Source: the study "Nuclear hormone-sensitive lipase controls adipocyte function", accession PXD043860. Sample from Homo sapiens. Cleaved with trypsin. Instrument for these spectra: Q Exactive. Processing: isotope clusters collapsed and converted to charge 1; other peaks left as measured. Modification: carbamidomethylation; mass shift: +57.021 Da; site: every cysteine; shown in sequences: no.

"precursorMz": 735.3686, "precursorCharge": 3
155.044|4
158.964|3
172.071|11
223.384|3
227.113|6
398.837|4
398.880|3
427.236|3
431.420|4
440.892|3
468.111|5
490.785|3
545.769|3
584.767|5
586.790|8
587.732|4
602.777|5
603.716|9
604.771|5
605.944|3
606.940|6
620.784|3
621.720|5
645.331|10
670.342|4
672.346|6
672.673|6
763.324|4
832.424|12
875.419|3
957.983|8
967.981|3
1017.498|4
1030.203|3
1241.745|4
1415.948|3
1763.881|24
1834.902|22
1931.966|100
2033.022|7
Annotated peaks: y10++ at 545.769, y17 at 1763.881, y18 +A at 1834.902, y19 +P at 1931.966, y20 +T at 2033.022, b2 +GN at 172.071, y19-NH3++ at 957.983, b2-NH3 at 155.044
Peptide call: GNTPATGTTQGKKAEGTQNQSK
Posterior probability: 0.60
Could also be: none of these - 0.40